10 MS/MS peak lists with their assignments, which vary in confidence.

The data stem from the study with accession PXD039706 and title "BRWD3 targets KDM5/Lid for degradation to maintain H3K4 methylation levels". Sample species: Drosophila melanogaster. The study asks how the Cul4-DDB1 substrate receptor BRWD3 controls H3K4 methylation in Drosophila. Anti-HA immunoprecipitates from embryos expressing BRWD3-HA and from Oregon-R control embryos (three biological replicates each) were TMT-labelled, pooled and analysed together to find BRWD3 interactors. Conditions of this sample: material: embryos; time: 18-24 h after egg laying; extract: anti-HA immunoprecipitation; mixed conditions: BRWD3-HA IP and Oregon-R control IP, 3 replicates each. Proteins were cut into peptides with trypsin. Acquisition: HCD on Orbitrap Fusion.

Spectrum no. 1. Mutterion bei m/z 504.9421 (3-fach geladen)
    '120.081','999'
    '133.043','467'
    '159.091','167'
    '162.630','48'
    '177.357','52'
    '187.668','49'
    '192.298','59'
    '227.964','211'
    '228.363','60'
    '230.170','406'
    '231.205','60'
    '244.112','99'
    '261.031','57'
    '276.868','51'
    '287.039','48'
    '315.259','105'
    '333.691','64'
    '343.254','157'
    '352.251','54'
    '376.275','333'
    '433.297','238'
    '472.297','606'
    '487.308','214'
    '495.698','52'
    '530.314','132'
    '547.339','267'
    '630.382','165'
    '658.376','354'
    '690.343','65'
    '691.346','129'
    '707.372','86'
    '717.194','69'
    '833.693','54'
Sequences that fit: {"[+229.1629]-IEWFC[+57.0215]NGK[+229.1629] selected as M+1": "99%"}
Protein match: Titin (sls, Q9I7U4)
Precursor neutral mass: 1511.804 Da (M+1 peak)
Ions assigned: 376.275: y(1)+; 433.297: y(2)+; 547.339: y(3)+; 707.372: y(4)+; 343.254: b(1)+; 472.297: b(2)+; 658.376: b(3)+; 530.314: y(3)-NH3+; 690.343: y(4)-NH3+; 315.259: a(1)+; 630.382: a(3)+; 120.081: imm. F; 133.043: imm. C(cam); 159.091: imm. W; 230.170: tag ion; 691.346: y(4)-NH3+ isotope

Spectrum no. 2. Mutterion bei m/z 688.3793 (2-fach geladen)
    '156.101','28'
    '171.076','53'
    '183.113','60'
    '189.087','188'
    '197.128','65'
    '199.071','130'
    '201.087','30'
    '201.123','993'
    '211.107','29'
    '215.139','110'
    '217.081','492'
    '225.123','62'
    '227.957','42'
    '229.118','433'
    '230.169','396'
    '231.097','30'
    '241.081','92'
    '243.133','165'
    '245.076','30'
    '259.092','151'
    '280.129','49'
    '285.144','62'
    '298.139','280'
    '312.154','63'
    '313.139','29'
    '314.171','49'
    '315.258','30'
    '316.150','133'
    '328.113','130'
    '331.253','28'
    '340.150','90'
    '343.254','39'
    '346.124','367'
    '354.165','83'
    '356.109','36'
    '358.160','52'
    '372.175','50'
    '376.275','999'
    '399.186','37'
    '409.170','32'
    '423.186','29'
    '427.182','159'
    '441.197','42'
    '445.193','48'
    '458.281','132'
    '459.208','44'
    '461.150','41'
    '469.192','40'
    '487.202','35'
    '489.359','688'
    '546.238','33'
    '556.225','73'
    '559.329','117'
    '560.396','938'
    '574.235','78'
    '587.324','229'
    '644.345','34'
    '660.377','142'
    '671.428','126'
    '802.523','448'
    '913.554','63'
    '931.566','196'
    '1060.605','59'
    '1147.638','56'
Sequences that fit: {"DLSEELEALK[+229.1629]": "99%"}
Precursor neutral mass: 1374.744 Da
Ions assigned: 376.275: y(1)+; 489.359: y(2)+; 560.396: y(3)+; 802.523: y(5)+; 931.566: y(6)+; 1060.605: y(7)+; 1147.638: y(8)+; 229.118: b(2)+; 316.150: b(3)+; 445.193: b(4)+; 574.235: b(5)+; 671.428: y(4)-H2O+; 913.554: y(6)-H2O+; 211.107: b(2)-H2O+; 298.139: b(3)-H2O+; 427.182: b(4)-H2O+; 556.225: b(5)-H2O+; 201.123: a(2)+; 546.238: a(5)+; 189.087: internal SE-CO; 199.071: internal SE-H2O; 201.087: internal EA; 215.139: internal EL-CO; 217.081: internal SE; 225.123: internal EL-H2O; 231.097: internal EE-CO; 241.081: internal EE-H2O; 243.133: internal EL; 259.092: internal EE; 314.171: internal LEA; 328.113: internal SEE-H2O; 346.124: internal SEE; 354.165: internal EEL-H2O; 372.175: internal EEL; 459.208: internal LSEE; 230.169: tag ion

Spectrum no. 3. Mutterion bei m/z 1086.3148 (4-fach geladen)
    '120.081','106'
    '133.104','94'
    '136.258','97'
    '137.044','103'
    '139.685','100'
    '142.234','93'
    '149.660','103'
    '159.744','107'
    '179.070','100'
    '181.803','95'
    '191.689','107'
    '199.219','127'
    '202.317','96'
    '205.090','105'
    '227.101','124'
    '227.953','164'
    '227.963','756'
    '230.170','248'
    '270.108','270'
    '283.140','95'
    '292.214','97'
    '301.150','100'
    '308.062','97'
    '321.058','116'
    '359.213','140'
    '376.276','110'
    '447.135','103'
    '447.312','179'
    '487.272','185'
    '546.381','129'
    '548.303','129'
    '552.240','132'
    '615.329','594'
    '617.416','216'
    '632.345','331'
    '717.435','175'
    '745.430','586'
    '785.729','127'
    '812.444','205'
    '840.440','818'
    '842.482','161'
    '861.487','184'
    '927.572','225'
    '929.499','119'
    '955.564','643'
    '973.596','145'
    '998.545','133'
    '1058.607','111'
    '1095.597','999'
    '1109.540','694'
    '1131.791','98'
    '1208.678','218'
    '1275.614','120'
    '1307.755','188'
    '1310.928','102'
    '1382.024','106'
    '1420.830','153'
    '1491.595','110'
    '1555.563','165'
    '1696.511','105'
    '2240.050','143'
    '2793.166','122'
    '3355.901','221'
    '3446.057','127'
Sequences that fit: {"[+229.1629]-EQQPQPGDPANSSSTGQGPESTVVEAIIVLPHEDAVAK[+229.1629] selected as M+1": "85%"}
Precursor neutral mass: 4341.230 Da (M+1 peak)
Ions assigned: 376.276: y(1)+; 447.312: y(2)+; 546.381: y(3)+; 617.416: y(4)+; 861.487: y(6)+; 998.545: y(7)+; 1095.597: y(8)+; 548.303: y(8)++; 1208.678: y(9)+; 1307.755: y(10)+; 1420.830: y(11)+; 359.213: b(1)+; 487.272: b(2)+; 615.329: b(3)+; 840.440: b(5)+; 1109.540: b(8)+; 812.444: a(5)+; 270.108: internal PGD; 283.140: internal QPG; 552.240: internal PGDPAN; 230.170: tag ion

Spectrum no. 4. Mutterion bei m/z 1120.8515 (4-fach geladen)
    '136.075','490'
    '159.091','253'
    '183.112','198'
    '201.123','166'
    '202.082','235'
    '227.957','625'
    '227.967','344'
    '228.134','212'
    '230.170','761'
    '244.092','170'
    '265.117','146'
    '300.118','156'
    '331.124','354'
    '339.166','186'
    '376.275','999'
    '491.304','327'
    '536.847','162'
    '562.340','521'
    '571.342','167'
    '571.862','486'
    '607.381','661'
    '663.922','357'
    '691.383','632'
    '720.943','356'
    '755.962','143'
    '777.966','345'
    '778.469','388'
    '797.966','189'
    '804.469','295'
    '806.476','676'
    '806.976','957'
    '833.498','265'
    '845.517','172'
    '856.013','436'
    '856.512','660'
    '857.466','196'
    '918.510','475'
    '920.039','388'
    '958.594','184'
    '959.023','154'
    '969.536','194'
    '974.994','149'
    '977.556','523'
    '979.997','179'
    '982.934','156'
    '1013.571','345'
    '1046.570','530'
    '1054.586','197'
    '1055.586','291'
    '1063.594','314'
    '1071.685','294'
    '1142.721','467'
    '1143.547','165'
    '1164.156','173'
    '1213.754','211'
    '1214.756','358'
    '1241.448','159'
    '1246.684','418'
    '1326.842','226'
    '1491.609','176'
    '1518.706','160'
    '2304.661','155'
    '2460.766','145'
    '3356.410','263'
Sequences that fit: {"[+229.1629]-EK[+229.1629]EILAALNNGVQDATLSNELSETYASLQNIEADK[+229.1629] selected as M+1": "95%"}
Precursor neutral mass: 4479.377 Da (M+1 peak)
Ions assigned: 376.275: y(1)+; 491.304: y(2)+; 562.340: y(3)+; 691.383: y(4)+; 804.469: y(5)+; 918.510: y(6)+; 1046.570: y(7)+; 1246.684: y(9)+; 845.517: b(3)+; 958.594: b(4)+; 1071.685: b(5)+; 1142.721: b(6)+; 571.862: b(6)++; 1213.754: b(7)+; 607.381: b(7)++; 1326.842: b(8)+; 663.922: b(8)++; 720.943: b(9)++; 777.966: b(10)++; 806.476: b(11)++; 856.013: b(12)++; 920.039: b(13)++; 977.556: b(14)++; 1063.594: b(16)++; 797.966: b(11)-NH3++; 1054.586: b(16)-H2O++; 183.112: internal LS-H2O; 201.123: internal LS; 202.082: internal SN; 228.134: internal LN; 244.092: internal QD; 265.117: internal TY; 331.124: internal SNE; 136.075: imm. Y; 230.170: tag ion; 778.469: b(10)++ isotope; 806.976: b(11)++ isotope; 856.512: b(12)++ isotope; 1214.756: b(7)+ isotope

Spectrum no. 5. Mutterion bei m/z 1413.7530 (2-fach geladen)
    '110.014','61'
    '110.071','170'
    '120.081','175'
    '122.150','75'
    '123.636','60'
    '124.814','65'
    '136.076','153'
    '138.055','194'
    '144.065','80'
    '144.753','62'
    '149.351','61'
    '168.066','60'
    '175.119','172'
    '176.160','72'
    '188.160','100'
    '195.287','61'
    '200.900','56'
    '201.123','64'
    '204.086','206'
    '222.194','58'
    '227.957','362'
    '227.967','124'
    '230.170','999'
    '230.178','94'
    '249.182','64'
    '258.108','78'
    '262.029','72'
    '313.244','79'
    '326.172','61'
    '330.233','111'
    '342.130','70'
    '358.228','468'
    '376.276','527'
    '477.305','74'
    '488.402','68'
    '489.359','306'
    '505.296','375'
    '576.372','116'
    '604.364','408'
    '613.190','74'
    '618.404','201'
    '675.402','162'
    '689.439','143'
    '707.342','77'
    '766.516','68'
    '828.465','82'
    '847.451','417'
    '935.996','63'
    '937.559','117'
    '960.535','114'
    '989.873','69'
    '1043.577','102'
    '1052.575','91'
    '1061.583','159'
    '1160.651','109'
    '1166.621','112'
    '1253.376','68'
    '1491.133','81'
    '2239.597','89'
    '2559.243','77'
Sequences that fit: {"[+229.1629]-QFVAGDLTVQEELNDTFAELK[+229.1629] selected as M+1": "99%"}
Protein match: ATP-binding cassette sub-family F member 1 (Dmel\CG1703, Q9VYW4)
Precursor neutral mass: 2825.491 Da (M+1 peak)
Ions assigned: 376.276: y(1)+; 489.359: y(2)+; 618.404: y(3)+; 689.439: y(4)+; 937.559: y(6)+; 1052.575: y(7)+; 1166.621: y(8)+; 358.228: b(1)+; 505.296: b(2)+; 604.364: b(3)+; 675.402: b(4)+; 847.451: b(6)+; 960.535: b(7)+; 1061.583: b(8)+; 1160.651: b(9)+; 1043.577: b(8)-H2O+; 330.233: a(1)+; 477.305: a(2)+; 576.372: a(3)+; 201.123: internal TV; 258.108: internal QE; 120.081: imm. F; 230.170: tag ion

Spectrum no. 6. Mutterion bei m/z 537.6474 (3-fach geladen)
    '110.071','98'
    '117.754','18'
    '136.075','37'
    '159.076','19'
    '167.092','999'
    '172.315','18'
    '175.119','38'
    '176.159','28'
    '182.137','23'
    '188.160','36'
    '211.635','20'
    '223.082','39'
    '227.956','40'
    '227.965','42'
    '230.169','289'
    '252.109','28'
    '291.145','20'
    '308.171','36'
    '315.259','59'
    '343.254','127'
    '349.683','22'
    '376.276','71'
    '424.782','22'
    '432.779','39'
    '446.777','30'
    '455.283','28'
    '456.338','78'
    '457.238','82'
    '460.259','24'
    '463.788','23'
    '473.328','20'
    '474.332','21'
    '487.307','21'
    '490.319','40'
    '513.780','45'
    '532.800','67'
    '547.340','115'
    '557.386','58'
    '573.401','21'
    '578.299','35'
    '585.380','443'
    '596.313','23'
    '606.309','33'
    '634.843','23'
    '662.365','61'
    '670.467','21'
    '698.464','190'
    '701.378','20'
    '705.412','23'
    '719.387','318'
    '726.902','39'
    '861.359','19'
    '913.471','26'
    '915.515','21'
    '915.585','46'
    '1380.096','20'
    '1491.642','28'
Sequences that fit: {"[+229.1629]-LLELH[+57.0215]GDGGGK[+229.1629]": "75%"}
Precursor neutral mass: 1609.920 Da
Ions assigned: 376.276: y(1)+; 490.319: y(3)+; 547.340: y(4)+; 662.365: y(5)+; 719.387: y(6)+; 913.471: y(7)+; 457.238: y(7)++; 513.780: y(8)++; 578.299: y(9)++; 634.843: y(10)++; 343.254: b(1)+; 456.338: b(2)+; 585.380: b(3)+; 698.464: b(4)+; 446.777: b(5)++; 532.800: b(7)++; 701.378: y(6)-H2O+; 315.259: a(1)+; 557.386: a(3)+; 670.467: a(4)+; 252.109: internal H[+57.0215]G; 308.171: internal LH[+57.0215]; 110.071: imm. H; 230.169: tag ion

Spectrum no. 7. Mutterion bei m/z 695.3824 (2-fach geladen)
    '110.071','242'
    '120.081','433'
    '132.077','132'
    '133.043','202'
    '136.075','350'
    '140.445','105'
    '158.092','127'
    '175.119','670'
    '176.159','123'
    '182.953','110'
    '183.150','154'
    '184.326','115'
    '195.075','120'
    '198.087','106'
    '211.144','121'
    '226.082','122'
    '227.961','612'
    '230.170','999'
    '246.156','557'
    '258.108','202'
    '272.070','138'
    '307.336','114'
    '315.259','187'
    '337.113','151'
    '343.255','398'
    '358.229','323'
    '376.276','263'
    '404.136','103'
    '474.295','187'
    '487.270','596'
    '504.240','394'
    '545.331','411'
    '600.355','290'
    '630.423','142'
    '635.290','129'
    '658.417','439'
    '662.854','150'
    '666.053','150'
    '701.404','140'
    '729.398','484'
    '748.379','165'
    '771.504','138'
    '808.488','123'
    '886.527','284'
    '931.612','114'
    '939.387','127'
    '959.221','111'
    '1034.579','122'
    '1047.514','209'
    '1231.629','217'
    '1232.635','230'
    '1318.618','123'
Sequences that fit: {"[+229.1629]-IMALIDEEAR": "99%"}
Protein match: Myosin-VIIa (ck, Q9V3Z6)
Precursor neutral mass: 1388.750 Da
Ions assigned: 175.119: y(1)+; 246.156: y(2)+; 504.240: y(4)+; 1047.514: y(9)+; 343.255: b(1)+; 474.295: b(2)+; 545.331: b(3)+; 658.417: b(4)+; 771.504: b(5)+; 886.527: b(6)+; 158.092: y(1)-NH3+; 315.259: a(1)+; 630.423: a(4)+; 230.170: tag ion

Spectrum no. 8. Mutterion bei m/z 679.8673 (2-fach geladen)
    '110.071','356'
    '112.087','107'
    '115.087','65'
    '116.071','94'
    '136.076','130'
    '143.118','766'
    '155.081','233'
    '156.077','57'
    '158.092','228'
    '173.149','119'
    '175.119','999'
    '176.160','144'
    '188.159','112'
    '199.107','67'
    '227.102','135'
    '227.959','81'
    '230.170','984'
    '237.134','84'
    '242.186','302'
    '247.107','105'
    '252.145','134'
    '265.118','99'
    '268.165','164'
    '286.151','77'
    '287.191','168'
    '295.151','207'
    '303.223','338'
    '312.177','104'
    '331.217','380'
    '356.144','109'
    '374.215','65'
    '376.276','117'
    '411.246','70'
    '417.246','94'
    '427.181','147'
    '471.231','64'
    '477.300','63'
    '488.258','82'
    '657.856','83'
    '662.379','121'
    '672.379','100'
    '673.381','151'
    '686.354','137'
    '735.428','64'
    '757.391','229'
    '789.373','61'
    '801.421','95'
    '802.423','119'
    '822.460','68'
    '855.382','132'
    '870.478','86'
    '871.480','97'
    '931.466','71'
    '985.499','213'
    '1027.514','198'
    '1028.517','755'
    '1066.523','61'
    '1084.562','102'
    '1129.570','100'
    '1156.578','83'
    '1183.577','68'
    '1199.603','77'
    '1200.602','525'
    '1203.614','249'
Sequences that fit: {"[+229.1629]-TPEEALNAQR selected as M+1": "99%"}
Protein match: LD21452p (TwdlW, Q8IH13)
Precursor neutral mass: 1357.720 Da (M+1 peak)
Ions assigned: 175.119: y(1)+; 374.215: y(3)+; 488.258: y(4)+; 672.379: y(6)+; 801.421: y(7)+; 1027.514: y(9)+; 331.217: b(1)+; 686.354: b(4)+; 757.391: b(5)+; 870.478: b(6)+; 158.092: y(1)-NH3+; 286.151: y(2)-NH3+; 471.231: y(4)-NH3+; 303.223: a(1)+; 356.144: internal PEE; 427.181: internal PEEA; 112.087: imm. R-NH3; 230.170: tag ion; 673.381: y(6)+ isotope; 802.423: y(7)+ isotope; 871.480: b(6)+ isotope; 1028.517: y(9)+ isotope

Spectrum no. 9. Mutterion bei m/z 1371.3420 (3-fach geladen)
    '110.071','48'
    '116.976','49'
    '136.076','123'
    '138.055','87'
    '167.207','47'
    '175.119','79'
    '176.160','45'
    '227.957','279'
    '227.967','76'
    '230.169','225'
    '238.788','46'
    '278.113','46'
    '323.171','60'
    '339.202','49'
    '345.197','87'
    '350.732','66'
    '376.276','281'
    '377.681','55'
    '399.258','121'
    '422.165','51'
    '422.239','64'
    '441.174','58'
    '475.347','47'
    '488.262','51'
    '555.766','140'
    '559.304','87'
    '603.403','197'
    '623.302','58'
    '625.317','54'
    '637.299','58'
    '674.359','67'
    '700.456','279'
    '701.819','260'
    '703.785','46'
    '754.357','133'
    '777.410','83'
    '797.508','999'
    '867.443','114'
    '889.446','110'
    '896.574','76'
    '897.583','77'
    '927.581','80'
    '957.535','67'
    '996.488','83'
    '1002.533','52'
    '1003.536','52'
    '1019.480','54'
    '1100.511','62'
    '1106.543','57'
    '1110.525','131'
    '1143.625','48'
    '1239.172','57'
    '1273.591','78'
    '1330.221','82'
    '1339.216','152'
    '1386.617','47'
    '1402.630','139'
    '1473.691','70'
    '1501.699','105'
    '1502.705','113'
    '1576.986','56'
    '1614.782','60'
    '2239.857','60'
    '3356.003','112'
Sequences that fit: {"[+229.1629]-EEHELENYEVLSGYNYEWLSAENGEVPPGAVK[+229.1629] selected as M+2": "90%", "[+229.1629]-EEHELENYEVLSGYNYEWLSAEN[+0.9840]GEVPPGAVK[+229.1629] selected as M+1": "5%"}
Protein match: LP03183p (CG32633-RA, D9PTS0)
Precursor neutral mass: 4111.004 Da (M+2 peak)
Ions assigned under the best match: 376.276: y(1)+; 475.347: y(2)+; 603.403: y(4)+; 700.456: y(5)+; 350.732: y(5)++; 797.508: y(6)+; 399.258: y(6)++; 896.574: y(7)+; 625.317: b(3)+; 754.357: b(4)+; 377.681: b(4)++; 867.443: b(5)+; 996.488: b(6)+; 1110.525: b(7)+; 555.766: b(7)++; 1273.591: b(8)+; 637.299: b(8)++; 1402.630: b(9)+; 701.819: b(9)++; 1501.699: b(10)+; 1614.782: b(11)+; 278.113: internal NY; 323.171: internal PPGA; 422.165: internal SGYN; 422.239: internal PPGAV; 441.174: internal YNY; 110.071: imm. H; 136.076: imm. Y; 230.169: tag ion; 897.583: y(7)+ isotope; 1502.705: b(10)+ isotope

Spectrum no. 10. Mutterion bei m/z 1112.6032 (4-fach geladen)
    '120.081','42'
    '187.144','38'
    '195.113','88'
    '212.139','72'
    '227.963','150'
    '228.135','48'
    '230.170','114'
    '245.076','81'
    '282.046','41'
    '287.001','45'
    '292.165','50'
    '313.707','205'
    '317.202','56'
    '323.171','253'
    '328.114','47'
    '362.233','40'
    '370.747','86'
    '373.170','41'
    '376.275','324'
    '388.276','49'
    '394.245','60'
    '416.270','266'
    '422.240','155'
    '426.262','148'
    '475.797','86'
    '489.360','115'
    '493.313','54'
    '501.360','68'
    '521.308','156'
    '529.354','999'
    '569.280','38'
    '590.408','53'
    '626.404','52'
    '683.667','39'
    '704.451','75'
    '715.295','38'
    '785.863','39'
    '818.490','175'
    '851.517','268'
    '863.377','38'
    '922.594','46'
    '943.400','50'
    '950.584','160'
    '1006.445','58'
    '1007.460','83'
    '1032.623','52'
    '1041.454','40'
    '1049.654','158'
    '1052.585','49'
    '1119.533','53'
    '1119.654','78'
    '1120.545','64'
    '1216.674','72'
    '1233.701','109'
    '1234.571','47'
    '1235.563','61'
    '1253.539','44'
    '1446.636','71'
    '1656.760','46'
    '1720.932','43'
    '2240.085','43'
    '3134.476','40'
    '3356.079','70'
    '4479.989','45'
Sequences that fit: {"[+229.1629]-SVLPPQVVPPPPPFEEDLDETLVGDTTLNSTLNNTLK[+229.1629] selected as M+2": "90%"}
Precursor neutral mass: 4446.384 Da (M+2 peak)
Ions assigned: 376.275: y(1)+; 489.360: y(2)+; 590.408: y(3)+; 704.451: y(4)+; 818.490: y(5)+; 1032.623: y(7)+; 1119.654: y(8)+; 1233.701: y(9)+; 1720.932: y(14)+; 317.202: b(1)+; 416.270: b(2)+; 529.354: b(3)+; 626.404: b(4)+; 851.517: b(6)+; 950.584: b(7)+; 1049.654: b(8)+; 1216.674: y(9)-NH3+; 388.276: a(2)+; 501.360: a(3)+; 922.594: a(7)+; 195.113: internal PP; 228.135: internal QV; 245.076: internal ED; 292.165: internal PPP; 323.171: internal PPQ; 373.170: internal VGDT; 422.240: internal PPQV; 521.308: internal PPQVV; 715.295: internal PPFEED; 120.081: imm. F; 230.170: tag ion